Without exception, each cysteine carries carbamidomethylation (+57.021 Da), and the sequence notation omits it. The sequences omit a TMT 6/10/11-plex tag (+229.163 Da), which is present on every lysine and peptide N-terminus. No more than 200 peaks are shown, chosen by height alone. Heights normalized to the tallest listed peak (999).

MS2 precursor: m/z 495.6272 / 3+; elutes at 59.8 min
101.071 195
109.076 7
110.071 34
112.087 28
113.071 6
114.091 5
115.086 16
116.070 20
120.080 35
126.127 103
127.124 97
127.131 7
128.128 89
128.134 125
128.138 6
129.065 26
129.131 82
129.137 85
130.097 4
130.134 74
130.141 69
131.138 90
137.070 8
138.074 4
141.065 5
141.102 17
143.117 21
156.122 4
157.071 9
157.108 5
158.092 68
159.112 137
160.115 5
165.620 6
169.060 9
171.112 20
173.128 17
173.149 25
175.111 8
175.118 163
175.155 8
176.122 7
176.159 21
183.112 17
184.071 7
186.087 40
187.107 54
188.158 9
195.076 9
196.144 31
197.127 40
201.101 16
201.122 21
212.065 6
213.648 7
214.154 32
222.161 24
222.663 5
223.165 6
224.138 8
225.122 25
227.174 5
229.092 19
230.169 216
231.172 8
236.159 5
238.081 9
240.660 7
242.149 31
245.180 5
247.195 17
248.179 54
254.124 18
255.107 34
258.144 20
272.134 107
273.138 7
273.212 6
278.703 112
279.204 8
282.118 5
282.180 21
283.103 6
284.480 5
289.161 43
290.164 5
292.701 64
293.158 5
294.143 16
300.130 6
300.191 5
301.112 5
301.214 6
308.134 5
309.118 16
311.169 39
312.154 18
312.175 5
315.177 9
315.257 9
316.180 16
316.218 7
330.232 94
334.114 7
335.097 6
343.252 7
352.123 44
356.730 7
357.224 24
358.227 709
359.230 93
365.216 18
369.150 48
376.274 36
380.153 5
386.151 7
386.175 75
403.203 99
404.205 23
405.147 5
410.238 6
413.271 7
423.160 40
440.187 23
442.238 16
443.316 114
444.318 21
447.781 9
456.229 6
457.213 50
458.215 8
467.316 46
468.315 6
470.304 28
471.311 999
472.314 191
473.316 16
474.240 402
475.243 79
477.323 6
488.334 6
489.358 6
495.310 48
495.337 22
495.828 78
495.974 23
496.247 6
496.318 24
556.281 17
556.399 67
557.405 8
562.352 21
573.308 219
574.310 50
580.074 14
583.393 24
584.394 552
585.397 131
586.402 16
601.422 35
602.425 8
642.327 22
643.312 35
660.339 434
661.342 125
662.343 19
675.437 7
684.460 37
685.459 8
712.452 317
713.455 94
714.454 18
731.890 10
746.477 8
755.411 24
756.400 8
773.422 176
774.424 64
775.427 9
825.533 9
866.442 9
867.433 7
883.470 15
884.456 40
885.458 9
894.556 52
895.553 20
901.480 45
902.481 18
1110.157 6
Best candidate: QLIQLSVANNR
Chance of being right: 0.99
Modifications: only the fixed ones; Monoisotopic mass: 1483.8674 Da; Matched intensity: 82%; From protein: Centrosomal protein of 97 kDa (Cep97, Q9CZ62); Taxon: Mus musculus; Measured neutral mass: 1483.860 Da
Peak annotations:
mz,ion
471.31,b2
358.23,b1
584.39,b3
660.34,y6
474.24,y4
712.45,b4
573.31,y5
230.17,cleaved tag
101.07,immonium Q
472.31,b2 13C
773.42,y7
175.12,y1
159.11,int. SV-28
585.40,b3 13C
661.34,y6 13C
128.13,reporter
443.32,a2
272.13,y2-17
126.13,reporter
403.20,y3
127.12,reporter
713.46,b4 13C
330.23,a1
359.23,b1 13C
131.14,reporter
128.13,reporter
129.14,reporter
129.13,reporter
475.24,y4 13C
386.18,y3-17
130.13,reporter
130.14,reporter
158.09,y1-17
556.40,a3
774.42,y7 13C
187.11,int. SV
894.56,b6-18
574.31,y5 13C
457.21,y4-17
901.48,y8
289.16,y2
884.46,y8-17
186.09,int. AN
684.46,a4
643.31,y6-17
214.15,int. IQ-28
242.15,int. IQ
112.09,immonium R-17
755.41,y7-18
404.21,y3 13C
642.33,y6-18
282.18,int. LSV-18
201.12,int. LS
444.32,a2 13C
143.12,int. VA-28
171.11,int. VA
258.14,int. SVA
895.55,b6-18 13C
662.34,y6 13C2
229.09,int. NN
902.48,y8 13C
714.45,b4 13C2
183.11,int. LS-18
556.28,y5-17
173.13,int. LS-28
473.32,b2 13C2
442.24,y8-18(2+)
586.40,b3 13C2
883.47,y8-18
885.46,y8-17 13C
825.53,b5
775.43,y7 13C2
458.22,y4-17 13C
756.40,y7-17
231.17,cleaved tag 13C
685.46,a4 13C
557.41,a3 13C
127.13,reporter
176.12,y1 13C
273.14,y2-17 13C
456.23,y4-18
128.14,reporter
300.13,int. ANN
468.32,int. LIQL
160.12,int. SV-28 13C
227.17,int. LI
290.16,y2 13C
157.11,y1-18
300.19,int. LSV

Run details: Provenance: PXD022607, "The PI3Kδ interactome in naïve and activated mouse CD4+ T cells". Source species: Mus musculus. The sample: material: CD4+ T cell blasts; extract: streptavidin affinity purification; mixed: p110δ-AviTag vs control pull-down, unstimulated vs TCR-stimulated. Digestion was done with trypsin. Instrument used: Q Exactive Plus. Fragmentation used: HCD.